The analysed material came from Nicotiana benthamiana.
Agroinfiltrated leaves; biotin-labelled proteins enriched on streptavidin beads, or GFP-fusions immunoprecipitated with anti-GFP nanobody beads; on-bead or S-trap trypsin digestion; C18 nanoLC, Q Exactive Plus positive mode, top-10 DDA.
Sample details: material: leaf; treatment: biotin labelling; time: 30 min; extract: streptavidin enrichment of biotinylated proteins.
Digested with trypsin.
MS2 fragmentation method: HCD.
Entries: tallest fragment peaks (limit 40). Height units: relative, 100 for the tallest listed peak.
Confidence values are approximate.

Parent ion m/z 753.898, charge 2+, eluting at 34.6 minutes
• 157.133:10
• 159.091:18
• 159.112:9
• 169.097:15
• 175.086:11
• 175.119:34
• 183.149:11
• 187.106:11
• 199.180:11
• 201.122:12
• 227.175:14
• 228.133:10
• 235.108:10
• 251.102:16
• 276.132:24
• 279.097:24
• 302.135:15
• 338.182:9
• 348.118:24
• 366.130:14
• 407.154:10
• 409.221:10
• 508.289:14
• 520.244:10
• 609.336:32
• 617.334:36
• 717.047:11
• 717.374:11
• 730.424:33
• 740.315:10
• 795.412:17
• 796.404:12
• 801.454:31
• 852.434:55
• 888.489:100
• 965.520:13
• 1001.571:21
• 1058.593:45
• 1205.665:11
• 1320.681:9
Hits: {"VSDFGLSALSQQVR": "99%"}
PTMs: none; Theoretical neutral mass: 1505.7838 Da; Share of listed intensity explained: 51%; Cleavages seen: 9 of 13; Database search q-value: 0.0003; Stretches of unproven order: V1-S2, S10-V13
Fragment assignments:
888.49  y8
1058.59  y10
617.33  y5
175.12  y1
730.42  y6
801.45  y7
1001.57  y9
169.10  b2-H2O
302.14  b3
201.12  LS internal
187.11  b2
1205.67  y11
228.13  QV internal
407.15  SDFG internal
159.11  a2
1320.68  y12